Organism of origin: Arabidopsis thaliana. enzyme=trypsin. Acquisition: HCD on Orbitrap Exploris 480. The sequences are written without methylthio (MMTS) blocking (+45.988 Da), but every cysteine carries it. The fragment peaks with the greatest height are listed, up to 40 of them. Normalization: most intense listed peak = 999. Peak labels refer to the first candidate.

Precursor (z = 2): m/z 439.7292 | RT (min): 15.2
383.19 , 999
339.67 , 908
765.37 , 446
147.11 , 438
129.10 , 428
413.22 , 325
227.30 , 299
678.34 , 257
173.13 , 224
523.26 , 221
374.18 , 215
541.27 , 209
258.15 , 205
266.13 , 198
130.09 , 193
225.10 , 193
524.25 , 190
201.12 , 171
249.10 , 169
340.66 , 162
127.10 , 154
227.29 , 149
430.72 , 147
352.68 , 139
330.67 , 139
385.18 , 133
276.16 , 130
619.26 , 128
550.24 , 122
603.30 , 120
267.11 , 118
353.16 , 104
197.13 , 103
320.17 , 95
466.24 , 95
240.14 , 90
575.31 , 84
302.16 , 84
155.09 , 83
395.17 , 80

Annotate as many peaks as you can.
y1 = 147.11, y2 = 276.16, y3 = 413.22, y4 = 541.27, y5 = 678.34, y5^2 = 339.67, y6 = 765.37, y6^2 = 383.19, b2 = 201.12, b4 = 466.24, b5 = 603.30, y1-H2O = 129.10, y1-NH3 = 130.09, y2-H2O = 258.15, y4-H2O = 523.26, y4-NH3 = 524.25, y5-H2O^2 = 330.67, y6-H2O^2 = 374.18, b3-H2O = 320.17, a2 = 173.13, a5 = 575.31, prec-H2O^2 = 430.72, internal SH = 225.10, internal HE-H2O = 249.10, internal HQ = 266.13, internal HE = 267.11, internal SHQ = 353.16, internal QHE = 395.17

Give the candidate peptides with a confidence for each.
LSHQHEK (confidence 99%)

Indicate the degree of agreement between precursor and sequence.
The calculated m/z comes out at 439.7276, for an error of +3.7 ppm.

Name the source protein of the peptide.
Clustered mitochondria protein (FMT, F4J5S1), residues 1211 to 1217; number of other genes with the same peptide: 4.